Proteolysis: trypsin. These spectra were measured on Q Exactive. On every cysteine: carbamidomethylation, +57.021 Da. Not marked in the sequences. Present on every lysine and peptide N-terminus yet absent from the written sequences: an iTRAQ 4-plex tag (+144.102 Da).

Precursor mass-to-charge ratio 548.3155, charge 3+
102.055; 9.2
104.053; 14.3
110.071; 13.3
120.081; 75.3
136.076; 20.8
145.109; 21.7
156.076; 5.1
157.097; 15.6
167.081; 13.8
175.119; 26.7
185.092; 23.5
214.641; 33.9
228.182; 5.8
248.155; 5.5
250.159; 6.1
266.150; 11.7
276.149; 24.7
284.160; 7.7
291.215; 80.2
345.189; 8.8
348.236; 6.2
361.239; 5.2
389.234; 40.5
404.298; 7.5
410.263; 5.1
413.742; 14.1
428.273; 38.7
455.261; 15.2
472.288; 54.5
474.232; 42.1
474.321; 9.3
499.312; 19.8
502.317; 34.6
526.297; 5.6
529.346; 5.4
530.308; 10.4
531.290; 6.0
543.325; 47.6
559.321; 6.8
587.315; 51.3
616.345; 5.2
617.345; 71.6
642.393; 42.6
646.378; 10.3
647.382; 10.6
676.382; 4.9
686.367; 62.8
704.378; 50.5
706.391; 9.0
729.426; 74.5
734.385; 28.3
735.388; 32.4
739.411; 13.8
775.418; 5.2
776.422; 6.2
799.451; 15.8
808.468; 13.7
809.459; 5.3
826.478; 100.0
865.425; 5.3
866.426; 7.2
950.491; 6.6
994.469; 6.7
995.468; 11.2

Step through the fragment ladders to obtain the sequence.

The precursor at m/z 548.3155, charge 3+, has a neutral mass of 1641.925 Da.

y ladder, starting at 19.018 for water plus a proton, read from the C-terminus:
y1 175.119: +156.101 = R
y ion 472.288: +297.169 = an open gap
y ion 543.325: +71.037 = A
y ion 642.393: +99.068 = V
y ion 729.426: +87.033 = S
y ion 826.478: +97.052 = P
What is left from the last y ion to MH+: 816.45 = an open gap

b series, N-terminal end first, starting from the mass of a proton (1.007):
b1 276.149: +275.142 = M with the terminal +144.10
b2 389.234: +113.085 = L/I
b3 502.317: +113.083 = L/I
b4 617.345: +115.028 = D
b5 704.378: +87.033 = S

b 704.378 plus y 826.478 differs from the neutral mass plus two protons by 113.08 = L/I

Together the steps give MLLDSLPSVA<gap 297.169>R, with each open stretch written as its mass. Any L could be I.

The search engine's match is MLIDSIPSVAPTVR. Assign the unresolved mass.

- PTV: calculated 297.169, observed 297.169
Calculated mass 1641.925 Da; observed 1641.925 Da.

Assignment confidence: firm
Annotation:
ion	m/z
immonium M	104.053
cleaved tag	145.109
internal-PS-CO	157.097
internal-PS-H2O	167.081
y1	175.119
internal-PS	185.092
a1	248.155
internal-PSV-H2O	266.150
b1	276.149
internal-PSV	284.160
a2	361.239
b2	389.234
y8^2	413.742
y4-NH3	455.261
y4	472.288
a3	474.321
b3	502.317
y5-NH3	526.297
y5	543.325
b4	617.345
y6	642.393
a5	676.382
b5-H2O	686.367
b5	704.378
y7	729.426
b6-H2O	799.451
y8-H2O	808.468
y8-NH3	809.459
y8	826.478